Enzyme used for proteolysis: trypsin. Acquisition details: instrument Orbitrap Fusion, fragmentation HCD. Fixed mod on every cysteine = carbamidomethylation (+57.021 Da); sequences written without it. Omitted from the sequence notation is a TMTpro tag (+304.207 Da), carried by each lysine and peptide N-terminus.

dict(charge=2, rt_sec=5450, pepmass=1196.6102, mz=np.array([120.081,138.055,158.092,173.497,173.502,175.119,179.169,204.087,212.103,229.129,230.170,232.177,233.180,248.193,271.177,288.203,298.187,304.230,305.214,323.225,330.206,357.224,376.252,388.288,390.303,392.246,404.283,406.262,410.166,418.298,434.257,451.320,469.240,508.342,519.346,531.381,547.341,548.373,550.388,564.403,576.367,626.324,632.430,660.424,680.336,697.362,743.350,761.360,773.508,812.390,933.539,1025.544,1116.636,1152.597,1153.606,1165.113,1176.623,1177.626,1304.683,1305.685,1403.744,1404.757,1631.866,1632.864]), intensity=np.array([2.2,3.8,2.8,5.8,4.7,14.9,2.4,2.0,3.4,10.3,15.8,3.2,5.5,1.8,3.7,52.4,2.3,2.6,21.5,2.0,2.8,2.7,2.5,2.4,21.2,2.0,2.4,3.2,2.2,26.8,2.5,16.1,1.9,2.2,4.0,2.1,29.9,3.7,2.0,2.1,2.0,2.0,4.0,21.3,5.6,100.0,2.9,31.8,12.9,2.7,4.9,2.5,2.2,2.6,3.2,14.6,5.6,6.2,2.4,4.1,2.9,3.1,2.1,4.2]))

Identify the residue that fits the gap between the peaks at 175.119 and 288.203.
They sit 113.084 apart, and that matches leucine or isoleucine (L/I) (residue mass 113.084).

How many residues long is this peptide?
Number of residues: 17.

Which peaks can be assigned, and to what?
y6-CH4SO (697.362) | y2 (288.203) | y6 (761.360) | b2 (547.341) | b1 (418.298) | whole tag (305.214) | b3 (660.424) | a1 (390.303) | y1 (175.119) | b4 (773.508) | b7 13C (1177.626) | b7 (1176.623) | b5 (933.539) | a2 (519.346) | a3 (632.430) | y2-NH3 (271.177) | internal PN (212.103) | y10-CH4SO 13C (1153.606) | b9 13C (1404.757) | b9 (1403.744) | y6-H2O (743.350) | y1-NH3 (158.092) | y7-CH4SO (812.390) | y10-CH4SO (1152.597) | b8 (1304.683) | b11 (1631.866)

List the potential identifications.
IELLCQDQVLDPNM[Oxidation]DLR
How sure: confident

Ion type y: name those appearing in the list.
y1, y2 and y6.

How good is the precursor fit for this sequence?
The calculated m/z is 1196.6122, so the error is -1.7 ppm.

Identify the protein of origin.
WD repeat-containing protein 48 (Wdr48, A6I3Y0), residues 638 to 654.

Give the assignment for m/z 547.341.
It is b2 at m/z 547.341: the first 2 residues (IE), charge 1+.